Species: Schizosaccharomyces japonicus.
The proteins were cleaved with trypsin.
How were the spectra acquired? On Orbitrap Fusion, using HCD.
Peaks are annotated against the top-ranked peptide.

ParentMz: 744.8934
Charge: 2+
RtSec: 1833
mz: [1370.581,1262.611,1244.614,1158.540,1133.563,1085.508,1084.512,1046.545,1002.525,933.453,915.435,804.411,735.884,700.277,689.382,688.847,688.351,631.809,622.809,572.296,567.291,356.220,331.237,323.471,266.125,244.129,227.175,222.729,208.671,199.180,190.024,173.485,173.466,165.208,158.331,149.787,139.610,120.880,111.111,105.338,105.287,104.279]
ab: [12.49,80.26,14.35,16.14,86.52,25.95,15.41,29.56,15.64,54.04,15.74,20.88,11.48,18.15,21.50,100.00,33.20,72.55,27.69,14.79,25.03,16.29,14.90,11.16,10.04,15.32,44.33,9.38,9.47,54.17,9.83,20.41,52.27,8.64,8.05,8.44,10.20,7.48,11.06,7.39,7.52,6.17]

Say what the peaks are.
1133.563 -> y10; 1262.611 -> y11; 631.809 -> y11 2+; 199.180 -> a2; 933.453 -> y8; 227.175 -> b2; 688.351 -> y12 2+; 1046.545 -> y9; 622.809 -> y11-H2O 2+; 567.291 -> y10 2+; 689.382 -> y6; 804.411 -> y7; 356.220 -> b3; 1158.540 -> b10; 915.435 -> b8; 244.129 -> internal DK; 331.237 -> y3; 1244.614 -> y11-H2O; 735.884 -> p-H2O 2+

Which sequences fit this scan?
IIESLEDDKDLAK
Confidence: 0.99

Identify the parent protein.
mRNA cleavage and polyadenylation specificity factor complex associated protein (ppn1, B6K4E4), residues 582 to 594.

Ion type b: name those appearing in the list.
b2, b3, b8 and b10.

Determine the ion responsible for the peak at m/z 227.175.
It is b2 at m/z 227.175: the first 2 residues (II), charge 1+.